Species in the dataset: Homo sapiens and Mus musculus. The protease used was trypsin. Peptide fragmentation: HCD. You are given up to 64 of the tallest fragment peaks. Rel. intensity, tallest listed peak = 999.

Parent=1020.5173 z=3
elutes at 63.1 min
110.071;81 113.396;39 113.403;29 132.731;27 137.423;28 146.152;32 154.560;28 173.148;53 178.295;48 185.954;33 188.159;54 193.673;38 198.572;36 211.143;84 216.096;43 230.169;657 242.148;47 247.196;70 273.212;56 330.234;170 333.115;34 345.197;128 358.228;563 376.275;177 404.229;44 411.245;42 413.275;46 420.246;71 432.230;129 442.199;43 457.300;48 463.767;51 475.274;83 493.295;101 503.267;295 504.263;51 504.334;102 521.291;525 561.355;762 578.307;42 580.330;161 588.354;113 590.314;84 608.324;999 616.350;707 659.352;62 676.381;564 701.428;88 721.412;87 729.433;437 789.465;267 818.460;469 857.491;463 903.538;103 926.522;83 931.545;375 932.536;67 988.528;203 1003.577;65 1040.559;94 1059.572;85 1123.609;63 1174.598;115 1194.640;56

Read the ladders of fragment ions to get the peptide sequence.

Precursor (3+) at m/z 1020.5173: neutral mass 3058.530 Da.

In the y series, reading runs from the C-terminus and begins at water plus a proton (19.018):
y1 376.275: +357.257 = K(+229.16)
y2 504.334: +128.059 = Q
y3 561.355: +57.021 = G
y4 676.381: +115.026 = maybe D
y5 789.465: +113.084 = L/I
y6 926.522: +137.057 = H
y7 1040.559: +114.037 = N
The gap from the last y ion to the whole peptide (MH+) is 2018.98, which corresponds to residues left unassigned

Beginning at a proton (1.007), read the b ions from the N-terminus:
b1 345.197: +344.190 = D with the terminal +229.16
b2 432.230: +87.033 = S
b3 503.267: +71.037 = A
b4 616.350: +113.083 = L/I
b5 729.433: +113.083 = L/I
b6 857.491: +128.058 = Q
b7 988.528: +131.037 = M
b8 1059.572: +71.044 = A
b9 1174.598: +115.026 = D

Across the two ladders, b 1174.598 to the complement of y 1040.559: 845.39 = residues left unassigned

Reading, N- to C-terminus: (tmt)-DSALLQMAD[845.39 Da]NHL[115.026 Da]GQK(tmt) (unresolved stretches are given as masses). L stands for leucine or isoleucine, which have the same mass.

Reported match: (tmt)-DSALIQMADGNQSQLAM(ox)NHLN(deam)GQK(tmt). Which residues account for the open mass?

845.39 = GNQSQLAM(ox) (calculated 845.370)
115.026 = N(deam) (calculated 115.027)
The whole peptide comes to 3058.522 Da, against 3058.530 measured.

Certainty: confident, 99%
Fragment matches: immonium H = 110.071, int QS = 216.096, intact tag = 230.169, int IQ = 242.148, b1 = 345.197, y1 = 376.275, a2 = 404.229, b2 = 432.230, y6(2+) = 463.767, a3 = 475.274, b3 = 503.267, y2 = 504.334, y3 = 561.355, a4 = 588.354, b4 = 616.350, y4-17 = 659.352, y4 = 676.381, b5 = 729.433, y5 = 789.465, b6 = 857.491, y6 = 926.522, b7 = 988.528, y7 = 1040.559, b8 = 1059.572, y8-64 = 1123.609, b9 = 1174.598, y9-64 = 1194.640